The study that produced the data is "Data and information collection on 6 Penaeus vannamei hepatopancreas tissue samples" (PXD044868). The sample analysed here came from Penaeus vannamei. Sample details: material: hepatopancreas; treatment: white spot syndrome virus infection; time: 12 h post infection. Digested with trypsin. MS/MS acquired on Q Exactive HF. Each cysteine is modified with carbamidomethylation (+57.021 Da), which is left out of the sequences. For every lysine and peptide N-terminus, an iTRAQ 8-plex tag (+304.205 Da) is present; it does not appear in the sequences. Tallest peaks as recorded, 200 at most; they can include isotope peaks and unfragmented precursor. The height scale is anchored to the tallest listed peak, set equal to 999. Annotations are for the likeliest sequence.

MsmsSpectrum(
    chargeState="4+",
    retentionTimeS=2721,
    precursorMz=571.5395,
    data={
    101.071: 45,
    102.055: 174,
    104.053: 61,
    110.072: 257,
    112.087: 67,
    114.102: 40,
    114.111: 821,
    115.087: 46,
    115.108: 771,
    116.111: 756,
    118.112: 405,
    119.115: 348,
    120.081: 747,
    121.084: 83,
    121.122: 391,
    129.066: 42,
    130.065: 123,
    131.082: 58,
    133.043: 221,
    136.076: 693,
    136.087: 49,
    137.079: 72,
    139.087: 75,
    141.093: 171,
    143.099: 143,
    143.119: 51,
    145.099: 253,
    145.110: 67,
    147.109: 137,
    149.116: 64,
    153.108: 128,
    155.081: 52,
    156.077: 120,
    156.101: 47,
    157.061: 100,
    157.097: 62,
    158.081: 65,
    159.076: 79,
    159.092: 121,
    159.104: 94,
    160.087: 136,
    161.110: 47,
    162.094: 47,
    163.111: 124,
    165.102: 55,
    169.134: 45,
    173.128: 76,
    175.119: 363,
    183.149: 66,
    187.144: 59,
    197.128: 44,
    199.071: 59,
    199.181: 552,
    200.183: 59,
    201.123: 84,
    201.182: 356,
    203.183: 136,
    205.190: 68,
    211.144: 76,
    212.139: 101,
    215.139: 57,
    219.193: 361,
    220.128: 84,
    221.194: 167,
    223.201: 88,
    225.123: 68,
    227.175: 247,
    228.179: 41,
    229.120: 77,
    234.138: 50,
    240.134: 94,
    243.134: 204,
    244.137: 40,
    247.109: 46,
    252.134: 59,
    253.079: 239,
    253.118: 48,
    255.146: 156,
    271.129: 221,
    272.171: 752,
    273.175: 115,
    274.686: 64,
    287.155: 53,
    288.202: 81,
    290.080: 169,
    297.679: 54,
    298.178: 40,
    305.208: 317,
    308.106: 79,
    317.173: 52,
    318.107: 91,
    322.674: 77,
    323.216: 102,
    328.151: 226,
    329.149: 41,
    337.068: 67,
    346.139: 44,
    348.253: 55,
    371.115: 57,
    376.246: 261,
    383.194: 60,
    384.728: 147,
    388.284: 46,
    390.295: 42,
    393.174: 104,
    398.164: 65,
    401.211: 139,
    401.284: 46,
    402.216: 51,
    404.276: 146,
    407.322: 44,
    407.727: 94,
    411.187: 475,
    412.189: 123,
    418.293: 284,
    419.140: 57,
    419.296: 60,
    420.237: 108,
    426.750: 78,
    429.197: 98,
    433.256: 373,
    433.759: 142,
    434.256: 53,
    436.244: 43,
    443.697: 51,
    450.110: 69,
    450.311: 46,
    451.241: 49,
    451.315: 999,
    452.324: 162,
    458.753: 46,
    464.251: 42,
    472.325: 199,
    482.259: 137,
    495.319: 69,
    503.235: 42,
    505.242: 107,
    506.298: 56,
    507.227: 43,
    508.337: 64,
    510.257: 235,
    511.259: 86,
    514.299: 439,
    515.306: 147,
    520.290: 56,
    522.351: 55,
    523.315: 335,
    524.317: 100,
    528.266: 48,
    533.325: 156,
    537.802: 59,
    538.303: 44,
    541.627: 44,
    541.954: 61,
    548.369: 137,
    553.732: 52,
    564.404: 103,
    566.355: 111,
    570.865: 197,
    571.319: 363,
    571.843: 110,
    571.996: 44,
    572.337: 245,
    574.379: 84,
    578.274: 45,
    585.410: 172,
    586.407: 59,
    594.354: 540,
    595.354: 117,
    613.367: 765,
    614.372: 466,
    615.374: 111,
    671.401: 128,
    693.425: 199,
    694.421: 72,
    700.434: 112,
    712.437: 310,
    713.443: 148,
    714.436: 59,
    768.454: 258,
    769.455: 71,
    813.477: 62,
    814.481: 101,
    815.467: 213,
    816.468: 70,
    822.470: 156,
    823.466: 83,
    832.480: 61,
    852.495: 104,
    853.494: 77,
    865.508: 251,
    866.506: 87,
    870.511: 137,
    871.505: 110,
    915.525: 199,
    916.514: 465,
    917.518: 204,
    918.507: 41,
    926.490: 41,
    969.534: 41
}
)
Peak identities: [(451.315, "y1 +K"), (671.401, "y3 +GY"), (768.454, "y4 +P"), (384.728, "y4²⁺"), (865.508, "y5 +P"), (433.256, "y5²⁺"), (376.246, "b1 +A"), (523.315, "b2 +F"), (594.354, "b3 +A"), (693.425, "b4 +V"), (822.470, "b5 +E"), (969.534, "b6 +F"), (348.253, "a1"), (495.319, "a2"), (566.355, "a3"), (252.134, "internal PPG"), (450.110, "internal CEC"), (102.055, "immonium E"), (133.043, "immonium C(cam)"), (136.076, "immonium Y"), (114.102, "tag reporter"), (114.111, "tag reporter"), (115.108, "tag reporter"), (116.111, "tag reporter"), (118.112, "tag reporter"), (119.115, "tag reporter"), (121.122, "tag reporter"), (137.079, "immonium Y+i"), (433.759, "y5²⁺+i"), (524.317, "b2+i"), (595.354, "b3+i"), (769.455, "y4+i"), (823.466, "b5+i"), (866.506, "y5+i")]
Putative peptide: AFAVEFCECPPGYK (confidence 99%)
Calculated mass: 2282.1325 Da; Share of listed intensity explained: 31%; Backbone bonds with an ion: 10 of 13; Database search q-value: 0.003; Protein: Putative basement membrane-specific heparan sulfate proteoglycan core protein isoform X11 (C7M84_005268, A0A3R7SUV3); Position in protein: 197-210; Species: Penaeus vannamei; Order taken from the database: C7-C9, G12-Y13